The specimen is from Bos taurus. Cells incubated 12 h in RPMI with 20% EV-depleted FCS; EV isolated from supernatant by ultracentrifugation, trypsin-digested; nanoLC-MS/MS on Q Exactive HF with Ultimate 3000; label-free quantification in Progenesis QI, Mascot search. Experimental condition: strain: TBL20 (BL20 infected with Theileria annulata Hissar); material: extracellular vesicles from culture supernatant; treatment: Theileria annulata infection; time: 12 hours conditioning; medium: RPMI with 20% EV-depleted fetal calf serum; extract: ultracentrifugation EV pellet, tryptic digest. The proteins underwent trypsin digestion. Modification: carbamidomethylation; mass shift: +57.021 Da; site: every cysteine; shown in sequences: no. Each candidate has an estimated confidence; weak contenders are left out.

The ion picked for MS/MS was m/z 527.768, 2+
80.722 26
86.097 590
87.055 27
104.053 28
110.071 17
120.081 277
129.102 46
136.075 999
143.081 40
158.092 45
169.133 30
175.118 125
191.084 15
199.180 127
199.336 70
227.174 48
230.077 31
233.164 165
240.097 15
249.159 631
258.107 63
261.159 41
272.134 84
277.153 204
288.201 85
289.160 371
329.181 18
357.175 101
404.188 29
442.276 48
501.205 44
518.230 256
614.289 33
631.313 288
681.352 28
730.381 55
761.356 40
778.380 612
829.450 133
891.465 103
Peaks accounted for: {"175.118": "y1 +R", "289.160": "y2 +N", "404.188": "y3 +D", "518.230": "y4 +N", "631.313": "y5 +L", "778.380": "y6 +F", "891.465": "y7 +L", "277.153": "b2 +YL", "158.092": "y1-17", "272.134": "y2-17", "501.205": "y4-17", "614.289": "y5-17", "761.356": "y6-17", "249.159": "a2", "230.077": "ND internal", "233.164": "LF-28 internal", "261.159": "LF internal", "86.097": "imm(L/I)", "87.055": "imm(N)", "120.081": "imm(F)", "136.075": "imm(Y)"}
Candidate peptides:
1) YLFLNDNR	almost certain, 99%
Modifications: none; Chemical formula: C48H71N13O14; Theoretical neutral mass: 1053.5243 Da; Explained intensity: 83%; Backbone bonds with an ion: 7 of 7; Source protein: Leucine rich alpha-2-glycoprotein 1 (LRG1, A0AAA9TBW3); Protein positions: 252-259; Precursor neutral mass: 1053.521 Da; Stretches of unproven order: none